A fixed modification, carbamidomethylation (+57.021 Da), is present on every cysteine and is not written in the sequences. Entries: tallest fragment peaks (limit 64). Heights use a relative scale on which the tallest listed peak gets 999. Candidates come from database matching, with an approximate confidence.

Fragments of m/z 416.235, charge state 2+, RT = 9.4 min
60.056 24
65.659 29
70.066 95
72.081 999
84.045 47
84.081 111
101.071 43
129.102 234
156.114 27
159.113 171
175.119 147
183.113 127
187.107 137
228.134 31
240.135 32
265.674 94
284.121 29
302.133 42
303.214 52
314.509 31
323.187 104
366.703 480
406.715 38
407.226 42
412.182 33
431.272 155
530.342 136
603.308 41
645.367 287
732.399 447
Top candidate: VSDVQKR
Match probability: 90%
Modifications: none; Share of listed intensity explained: 82%; Cleavages seen: 6 of 6; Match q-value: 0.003; Organism: Homo sapiens
What each peak is: 72.081 imm(V), 84.045 imm(Q-NH3), 84.081 imm(K-NH3), 101.071 imm(Q), 159.113 a2, 175.119 y1, 187.107 b2, 228.134 VQ internal, 265.674 y4(2+), 284.121 b3-H2O, 302.133 b3, 303.214 y2, 323.187 y5(2+), 366.703 y6(2+), 431.272 y3, 530.342 y4, 645.367 y5, 732.399 y6

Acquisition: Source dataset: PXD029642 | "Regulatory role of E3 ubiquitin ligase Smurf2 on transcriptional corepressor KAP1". Sample organism: Homo sapiens. Recorded for this sample: strain: HEK293T; material: cells; genotype: FLAG-KAP1 overexpression. The digest was prepared with trypsin. Peptides were fragmented with HCD and the spectra were recorded on Q Exactive.